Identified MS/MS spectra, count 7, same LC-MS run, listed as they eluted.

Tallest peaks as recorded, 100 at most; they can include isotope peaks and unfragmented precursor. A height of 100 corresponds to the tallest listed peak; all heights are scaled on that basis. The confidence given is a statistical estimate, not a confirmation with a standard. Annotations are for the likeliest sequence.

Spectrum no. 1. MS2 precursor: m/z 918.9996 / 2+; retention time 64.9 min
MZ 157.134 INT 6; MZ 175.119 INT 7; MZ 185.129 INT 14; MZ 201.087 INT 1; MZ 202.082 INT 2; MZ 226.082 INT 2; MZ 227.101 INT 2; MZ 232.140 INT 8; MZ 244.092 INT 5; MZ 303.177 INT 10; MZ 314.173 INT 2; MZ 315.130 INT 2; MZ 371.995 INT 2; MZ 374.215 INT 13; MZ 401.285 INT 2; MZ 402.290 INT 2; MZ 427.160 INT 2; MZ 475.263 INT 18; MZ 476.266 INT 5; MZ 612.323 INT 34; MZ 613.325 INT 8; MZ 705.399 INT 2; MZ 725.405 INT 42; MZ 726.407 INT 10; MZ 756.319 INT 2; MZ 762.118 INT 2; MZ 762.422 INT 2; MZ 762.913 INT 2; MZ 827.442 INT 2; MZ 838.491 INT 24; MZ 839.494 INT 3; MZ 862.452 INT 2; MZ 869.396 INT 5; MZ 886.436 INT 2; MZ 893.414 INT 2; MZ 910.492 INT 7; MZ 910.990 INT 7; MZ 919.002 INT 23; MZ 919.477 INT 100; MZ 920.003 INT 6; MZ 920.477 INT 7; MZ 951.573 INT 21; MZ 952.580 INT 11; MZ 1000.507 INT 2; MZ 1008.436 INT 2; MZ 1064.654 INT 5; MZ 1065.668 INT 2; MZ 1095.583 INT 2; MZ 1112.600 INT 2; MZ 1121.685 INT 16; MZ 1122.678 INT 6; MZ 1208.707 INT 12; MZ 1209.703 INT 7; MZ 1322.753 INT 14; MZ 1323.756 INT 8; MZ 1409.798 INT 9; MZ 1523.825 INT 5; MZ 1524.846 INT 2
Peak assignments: y(1) 175.119, y(2) 232.140, y(3) 303.177, y(4) 374.215, y(5) 475.263, y(6) 612.323, y(7) 725.405, y(8) 838.491, y(9) 951.573, y(10) 1064.654, y(11) 1121.685, y(12) 1208.707, y(13) 1322.753, y(14) 1409.798, y(14)++ 705.399, y(15) 1523.825, y(15)++ 762.422, y(17)++ 862.452, b(2) 185.129, b(3) 314.173, b(9) 886.436, b(11) 1112.600, b(8)-NH3 756.319, b(9)-NH3 869.396, b(11)-NH3 1095.583, a(2) 157.134, precursor-NH3++ 910.492, precursor++ 919.002, internal AE 201.087, internal NS 202.082, internal EN-H2O 226.082, internal EN 244.092, internal AEN 315.130, y(5) iso1 476.266, y(6) iso1 613.325, y(7) iso1 726.407, y(8) iso1 839.494, precursor-NH3++ iso1 910.990, y(9) iso1 952.580, y(11) iso1 1122.678, y(12) iso1 1209.703, y(13) iso1 1323.756
Best hit: LAENSNSGLLILHTAAGR (99%)
Error: -0.4 ppm; Neutral mass: 1835.985 Da

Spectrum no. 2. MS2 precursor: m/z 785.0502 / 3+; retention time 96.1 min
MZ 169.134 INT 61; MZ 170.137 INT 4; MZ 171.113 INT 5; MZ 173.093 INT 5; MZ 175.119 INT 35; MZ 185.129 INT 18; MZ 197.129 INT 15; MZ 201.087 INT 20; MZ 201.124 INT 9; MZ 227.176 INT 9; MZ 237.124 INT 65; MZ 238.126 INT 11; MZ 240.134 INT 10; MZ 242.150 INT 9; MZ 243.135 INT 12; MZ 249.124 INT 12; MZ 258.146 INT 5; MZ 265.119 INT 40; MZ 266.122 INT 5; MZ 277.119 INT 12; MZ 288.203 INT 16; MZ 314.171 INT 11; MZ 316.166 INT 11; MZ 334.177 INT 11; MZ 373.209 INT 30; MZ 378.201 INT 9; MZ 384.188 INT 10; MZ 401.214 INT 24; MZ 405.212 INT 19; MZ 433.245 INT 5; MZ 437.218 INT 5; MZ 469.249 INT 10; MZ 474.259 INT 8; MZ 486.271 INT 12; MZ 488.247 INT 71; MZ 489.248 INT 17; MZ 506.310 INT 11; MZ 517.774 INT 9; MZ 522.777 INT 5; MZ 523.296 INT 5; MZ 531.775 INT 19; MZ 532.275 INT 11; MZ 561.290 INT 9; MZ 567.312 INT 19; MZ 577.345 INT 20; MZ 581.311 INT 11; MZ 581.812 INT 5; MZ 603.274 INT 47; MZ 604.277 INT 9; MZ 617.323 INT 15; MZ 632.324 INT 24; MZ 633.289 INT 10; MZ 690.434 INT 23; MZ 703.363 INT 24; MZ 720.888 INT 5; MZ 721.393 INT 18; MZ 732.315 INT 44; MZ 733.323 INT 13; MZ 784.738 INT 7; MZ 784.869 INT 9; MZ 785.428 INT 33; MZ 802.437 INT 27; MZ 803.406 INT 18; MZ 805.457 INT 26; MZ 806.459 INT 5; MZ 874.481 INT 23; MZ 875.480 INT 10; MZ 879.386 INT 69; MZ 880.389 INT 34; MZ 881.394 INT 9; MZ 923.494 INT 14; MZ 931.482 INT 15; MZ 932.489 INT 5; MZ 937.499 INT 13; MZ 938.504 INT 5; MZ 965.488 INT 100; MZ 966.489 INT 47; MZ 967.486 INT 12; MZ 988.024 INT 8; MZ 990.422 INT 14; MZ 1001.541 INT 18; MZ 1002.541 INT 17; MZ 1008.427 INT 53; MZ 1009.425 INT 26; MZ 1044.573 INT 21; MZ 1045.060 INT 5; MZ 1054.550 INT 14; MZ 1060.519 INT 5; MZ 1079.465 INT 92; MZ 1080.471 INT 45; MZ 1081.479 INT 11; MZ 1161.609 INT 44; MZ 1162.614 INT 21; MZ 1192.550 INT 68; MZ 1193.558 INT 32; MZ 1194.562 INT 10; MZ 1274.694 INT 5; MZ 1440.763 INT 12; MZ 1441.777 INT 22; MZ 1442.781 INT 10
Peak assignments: y(1) 175.119, y(3) 401.214, y(4) 488.247, y(5) 603.274, y(6) 732.315, y(7) 879.386, y(8) 1008.427, y(9) 1079.465, y(10) 1192.550, b(5) 506.310, b(6) 577.345, b(7) 690.434, b(8) 805.457, b(9) 965.488, b(10)++ 531.775, b(11) 1161.609, b(11)++ 581.311, b(12) 1274.694, y(3)-NH3 384.188, y(8)-H2O 990.422, a(9) 937.499, internal PV-CO 169.134, internal AE-CO 173.093, internal AI 185.129, internal PV 197.129, internal AE 201.087, internal EF-CO 249.124, internal EF 277.119, internal LAE 314.171, internal HAID 437.218, internal PV-CO iso1 170.137, y(4) iso1 489.248, b(10)++ iso1 532.275, b(11)++ iso1 581.812, y(5) iso1 604.277, y(6) iso1 733.323, b(8) iso1 806.459, y(7) iso1 880.389, y(7) iso2 881.394, a(9) iso1 938.504, b(9) iso1 966.489, b(9) iso2 967.486, y(8) iso1 1009.425, y(9) iso1 1080.471, y(9) iso2 1081.479, b(11) iso1 1162.614, y(10) iso1 1193.558, y(10) iso2 1194.562
Best hit: GVVIHAIDC(cam)PVLAEFEDSPER (90%)
Error: -5.6 ppm; Neutral mass: 2352.129 Da

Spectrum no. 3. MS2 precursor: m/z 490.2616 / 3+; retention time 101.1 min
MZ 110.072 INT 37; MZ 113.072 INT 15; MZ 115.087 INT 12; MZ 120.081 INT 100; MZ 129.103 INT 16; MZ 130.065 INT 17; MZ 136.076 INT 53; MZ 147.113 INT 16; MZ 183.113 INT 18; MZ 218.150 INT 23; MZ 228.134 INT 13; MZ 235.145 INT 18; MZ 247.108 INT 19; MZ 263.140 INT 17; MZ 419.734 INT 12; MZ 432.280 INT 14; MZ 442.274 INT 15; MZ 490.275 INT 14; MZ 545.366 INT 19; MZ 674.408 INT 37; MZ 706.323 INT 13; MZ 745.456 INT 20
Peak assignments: y(1) 147.113, y(2) 218.150, y(4) 432.280, y(5) 545.366, y(6) 674.408, y(1)-H2O 129.103, b(6)-H2O 706.323, internal NL 228.134, imm F 120.081, imm Y 136.076
Best hit: EYGFNLAELTIAK (99%)
Error: +1.4 ppm; Neutral mass: 1467.763 Da

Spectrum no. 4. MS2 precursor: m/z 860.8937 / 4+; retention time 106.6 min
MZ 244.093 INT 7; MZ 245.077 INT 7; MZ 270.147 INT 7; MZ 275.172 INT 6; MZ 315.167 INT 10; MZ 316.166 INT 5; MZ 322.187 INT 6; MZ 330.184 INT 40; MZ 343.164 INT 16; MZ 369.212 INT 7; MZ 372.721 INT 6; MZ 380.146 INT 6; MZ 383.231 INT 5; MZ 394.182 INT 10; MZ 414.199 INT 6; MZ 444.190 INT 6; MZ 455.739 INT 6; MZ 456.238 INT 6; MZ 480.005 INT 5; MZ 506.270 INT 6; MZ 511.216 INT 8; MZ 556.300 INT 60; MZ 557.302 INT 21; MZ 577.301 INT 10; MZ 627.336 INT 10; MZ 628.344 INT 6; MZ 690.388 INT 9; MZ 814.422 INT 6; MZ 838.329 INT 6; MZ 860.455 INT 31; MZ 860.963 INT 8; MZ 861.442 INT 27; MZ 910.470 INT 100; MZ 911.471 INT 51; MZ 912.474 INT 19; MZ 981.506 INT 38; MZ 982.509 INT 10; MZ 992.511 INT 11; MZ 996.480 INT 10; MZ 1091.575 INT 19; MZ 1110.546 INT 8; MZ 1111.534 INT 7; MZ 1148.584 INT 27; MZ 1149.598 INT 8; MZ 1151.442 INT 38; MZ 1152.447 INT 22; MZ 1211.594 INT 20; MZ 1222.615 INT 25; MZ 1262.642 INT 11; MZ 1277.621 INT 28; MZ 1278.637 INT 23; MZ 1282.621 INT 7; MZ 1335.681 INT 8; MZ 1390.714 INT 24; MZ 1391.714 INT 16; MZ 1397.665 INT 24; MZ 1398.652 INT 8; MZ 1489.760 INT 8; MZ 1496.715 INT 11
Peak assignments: y(2) 322.187, y(4) 556.300, y(5) 627.336, y(7) 910.470, y(7)++ 455.739, y(8) 981.506, y(9) 1110.546, y(10) 1211.594, y(11) 1282.621, y(12) 1397.665, y(13) 1496.715, y(18)++ 996.480, b(3) 244.093, b(4) 343.164, b(5) 414.199, b(11) 1151.442, b(6)-NH3 511.216, a(4) 315.167, internal DE 245.077, internal TYD 380.146, y(7)++ iso1 456.238, y(4) iso1 557.302, y(5) iso1 628.344, y(7) iso1 911.471, y(7) iso2 912.474, y(8) iso1 982.509, b(11) iso1 1152.447
Best hit: GEGVANDETYDLGQGAGFYVDATEAPWAPHFR (90%)
Error: +2.2 ppm; Neutral mass: 3439.546 Da
Likely co-fragmented peptide: VMVIEDETIIAMDLK/2 at m/z 860.45, with b(3) 330.184, y(5) 577.301, y(6) 690.388, y(10) 1148.584, y(12) 1390.714

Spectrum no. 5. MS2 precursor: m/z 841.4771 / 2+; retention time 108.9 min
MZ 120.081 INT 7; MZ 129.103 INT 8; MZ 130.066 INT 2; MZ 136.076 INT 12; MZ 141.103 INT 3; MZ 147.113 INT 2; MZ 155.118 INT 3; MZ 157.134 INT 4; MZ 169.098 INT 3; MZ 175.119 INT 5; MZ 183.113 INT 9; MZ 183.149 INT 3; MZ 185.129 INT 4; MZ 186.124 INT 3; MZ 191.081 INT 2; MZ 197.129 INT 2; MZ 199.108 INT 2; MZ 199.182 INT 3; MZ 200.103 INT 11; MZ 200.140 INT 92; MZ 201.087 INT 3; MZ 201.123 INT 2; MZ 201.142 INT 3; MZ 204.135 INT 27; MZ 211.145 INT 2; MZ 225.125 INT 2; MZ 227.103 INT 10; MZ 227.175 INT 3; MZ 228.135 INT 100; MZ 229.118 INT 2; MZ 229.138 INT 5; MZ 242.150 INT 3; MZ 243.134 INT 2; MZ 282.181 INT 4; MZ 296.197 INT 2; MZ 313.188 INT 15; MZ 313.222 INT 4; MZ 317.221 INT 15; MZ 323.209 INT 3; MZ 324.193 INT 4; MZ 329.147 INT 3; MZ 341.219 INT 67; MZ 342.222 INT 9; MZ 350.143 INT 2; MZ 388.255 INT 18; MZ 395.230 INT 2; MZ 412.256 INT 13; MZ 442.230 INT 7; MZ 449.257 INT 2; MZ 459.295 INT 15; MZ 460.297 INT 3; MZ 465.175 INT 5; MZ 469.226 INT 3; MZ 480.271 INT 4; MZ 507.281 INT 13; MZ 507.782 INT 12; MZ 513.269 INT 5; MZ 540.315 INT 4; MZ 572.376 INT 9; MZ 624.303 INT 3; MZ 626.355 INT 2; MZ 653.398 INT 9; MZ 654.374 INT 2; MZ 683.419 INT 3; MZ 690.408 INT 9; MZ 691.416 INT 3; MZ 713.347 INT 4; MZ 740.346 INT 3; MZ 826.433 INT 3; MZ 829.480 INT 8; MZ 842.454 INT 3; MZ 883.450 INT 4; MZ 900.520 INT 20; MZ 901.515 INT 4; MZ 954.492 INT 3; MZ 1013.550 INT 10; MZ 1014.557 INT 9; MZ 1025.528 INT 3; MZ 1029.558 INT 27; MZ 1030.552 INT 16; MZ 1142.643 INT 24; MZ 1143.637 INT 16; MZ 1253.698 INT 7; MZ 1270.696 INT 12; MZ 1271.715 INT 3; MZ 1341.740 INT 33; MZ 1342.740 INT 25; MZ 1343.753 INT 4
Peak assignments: y(1) 147.113, y(2) 204.135, y(3) 317.221, y(4) 388.255, y(5) 459.295, y(6) 572.376, y(8) 829.480, y(9) 900.520, y(10) 1029.558, y(11) 1142.643, y(12) 1270.696, y(13) 1341.740, b(2) 228.135, b(3) 341.219, b(4) 412.256, b(5) 540.315, b(6) 653.398, y(1)-H2O 129.103, y(2)-H2O 186.124, b(3)-H2O 323.209, b(3)-NH3 324.193, b(4)-NH3 395.230, a(2) 200.140, a(3) 313.222, internal IA-CO 157.134, internal IA 185.129, internal LI-CO 199.182, internal AQ 200.103, internal EA 201.087, internal LE-H2O 225.125, internal LI 227.175, internal QL 242.150, internal LE 243.134, internal IAQ 313.188, internal AEQ 329.147, internal AQLE 442.230, a(2) iso1 201.142, b(2) iso1 229.138, b(3) iso1 342.222, y(5) iso1 460.297, y(11) iso1 1143.637, y(13) iso1 1342.740, y(13) iso2 1343.753
Best hit: NLIAQLEAEQIAALGK (99%)
Error: -0.8 ppm; Neutral mass: 1680.940 Da
Likely co-fragmented peptide: YWDLYEGIPELEPPEPIPHAR/3 at m/z 841.09, with y(1) 175.119, b(3) 465.175, y(4) 480.271, y(6) 690.408, y(9) 1013.550

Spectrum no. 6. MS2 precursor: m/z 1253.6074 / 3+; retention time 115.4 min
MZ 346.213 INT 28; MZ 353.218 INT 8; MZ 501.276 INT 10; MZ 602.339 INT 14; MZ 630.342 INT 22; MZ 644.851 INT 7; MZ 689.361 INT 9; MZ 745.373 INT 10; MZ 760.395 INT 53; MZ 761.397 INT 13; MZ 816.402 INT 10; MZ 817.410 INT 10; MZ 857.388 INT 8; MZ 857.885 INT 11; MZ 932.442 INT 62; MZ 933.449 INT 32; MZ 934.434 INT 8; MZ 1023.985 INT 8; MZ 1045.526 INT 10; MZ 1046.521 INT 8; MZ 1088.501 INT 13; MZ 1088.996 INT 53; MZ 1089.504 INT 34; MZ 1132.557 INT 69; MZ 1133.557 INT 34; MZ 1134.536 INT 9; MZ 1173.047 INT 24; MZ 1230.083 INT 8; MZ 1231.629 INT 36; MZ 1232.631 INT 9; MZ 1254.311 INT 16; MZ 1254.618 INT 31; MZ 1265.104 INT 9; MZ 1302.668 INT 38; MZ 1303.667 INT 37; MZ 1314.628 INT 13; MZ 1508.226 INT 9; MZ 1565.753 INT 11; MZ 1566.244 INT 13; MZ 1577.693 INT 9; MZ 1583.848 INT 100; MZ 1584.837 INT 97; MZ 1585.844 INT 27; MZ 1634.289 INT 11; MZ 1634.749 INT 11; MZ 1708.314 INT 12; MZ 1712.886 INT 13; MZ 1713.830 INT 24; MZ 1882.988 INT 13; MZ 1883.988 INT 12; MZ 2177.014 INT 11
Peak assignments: y(5) 501.276, y(7) 689.361, y(8) 760.395, y(10) 932.442, y(11) 1045.526, y(12) 1132.557, y(13) 1231.629, y(14) 1302.668, y(17) 1583.848, y(18) 1712.886, y(20) 1882.988, b(3) 346.213, b(5) 630.342, b(6) 745.373, b(7) 816.402, b(14)++ 857.388, b(17)++ 1023.985, b(18)++ 1088.501, internal PAIA 353.218, y(8) iso1 761.397, b(7) iso1 817.410, b(14)++ iso1 857.885, y(10) iso1 933.449, y(11) iso1 1046.521, y(12) iso1 1133.557, y(13) iso1 1232.631, y(14) iso1 1303.667, y(20) iso1 1883.988
Best hit: FVVFHDAYGYFTEHYGLEPAIAVSLGDASTPSAAR (90%)
Error: -1.3 ppm; Neutral mass: 3757.800 Da

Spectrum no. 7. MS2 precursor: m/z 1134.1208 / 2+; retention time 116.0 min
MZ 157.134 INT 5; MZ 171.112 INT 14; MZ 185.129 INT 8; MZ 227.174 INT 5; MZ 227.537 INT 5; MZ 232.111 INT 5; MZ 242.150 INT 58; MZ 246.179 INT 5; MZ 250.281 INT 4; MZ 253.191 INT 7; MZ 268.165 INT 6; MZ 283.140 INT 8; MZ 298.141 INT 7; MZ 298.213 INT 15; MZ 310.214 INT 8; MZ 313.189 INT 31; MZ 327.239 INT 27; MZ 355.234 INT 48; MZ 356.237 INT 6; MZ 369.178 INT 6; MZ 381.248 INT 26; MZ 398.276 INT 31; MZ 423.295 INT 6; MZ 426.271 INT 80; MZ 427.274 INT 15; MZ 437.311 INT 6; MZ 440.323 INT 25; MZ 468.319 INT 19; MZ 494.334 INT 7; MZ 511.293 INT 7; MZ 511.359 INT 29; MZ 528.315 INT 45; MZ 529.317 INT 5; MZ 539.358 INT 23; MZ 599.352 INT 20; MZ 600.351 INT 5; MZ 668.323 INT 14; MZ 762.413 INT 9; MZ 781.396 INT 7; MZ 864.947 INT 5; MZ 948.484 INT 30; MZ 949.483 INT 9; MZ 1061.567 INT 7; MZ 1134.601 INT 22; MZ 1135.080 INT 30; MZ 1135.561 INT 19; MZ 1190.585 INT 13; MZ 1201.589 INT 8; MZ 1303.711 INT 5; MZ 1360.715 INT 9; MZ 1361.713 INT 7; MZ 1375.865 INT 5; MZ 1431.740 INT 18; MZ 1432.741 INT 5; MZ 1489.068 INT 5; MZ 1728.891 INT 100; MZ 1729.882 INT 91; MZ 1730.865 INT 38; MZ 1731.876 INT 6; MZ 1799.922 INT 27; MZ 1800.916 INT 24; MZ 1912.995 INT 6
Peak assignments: y(2) 246.179, y(5) 528.315, y(6) 599.352, y(7) 762.413, y(9) 948.484, y(10) 1061.567, y(12) 1303.711, y(13) 1360.715, y(14) 1431.740, y(17) 1728.891, y(17)++ 864.947, y(18) 1799.922, y(19) 1912.995, b(2) 171.112, b(3) 242.150, b(4) 355.234, b(5) 468.319, b(6) 539.358, y(5)-NH3 511.293, a(4) 327.239, a(5) 440.323, a(6) 511.359, internal IA-CO 157.134, internal IA 185.129, internal LL 227.174, internal APN 283.140, internal PAE 298.141, internal IAL 298.213, internal APAE 369.178, b(4) iso1 356.237, y(5) iso1 529.317, y(6) iso1 600.351, y(9) iso1 949.483, y(13) iso1 1361.713, y(14) iso1 1432.741, y(17) iso1 1729.882, y(18) iso1 1800.916
Best hit: GIALLAPAEAGLEIGEYAPNAVK (99%)
Error: +2.7 ppm; Neutral mass: 2266.227 Da

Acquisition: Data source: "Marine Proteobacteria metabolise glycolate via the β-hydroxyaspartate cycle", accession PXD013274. Sample origin: Paracoccus denitrificans PD1222. The study asks how marine Proteobacteria assimilate glyoxylate derived from glycolate, and proposes the β-hydroxyaspartate cycle. The proteome of Paracoccus denitrificans grown on glycolate was compared with growth on succinate, with four replicate cultures per carbon source. Mid-exponential cells in minimal medium with succinate or glycolate; SDS lysis with heat and sonication, TCEP reduction, iodoacetamide alkylation, SP3 cleanup, trypsin digestion, C18 desalting; LC-MS/MS on Q Exactive. Sample details: strain: PD1222; material: cells; time: mid-exponential phase; extract: SDS lysate, tryptic peptides (SP3). The digest was prepared with trypsin. Spectra were acquired on Q Exactive.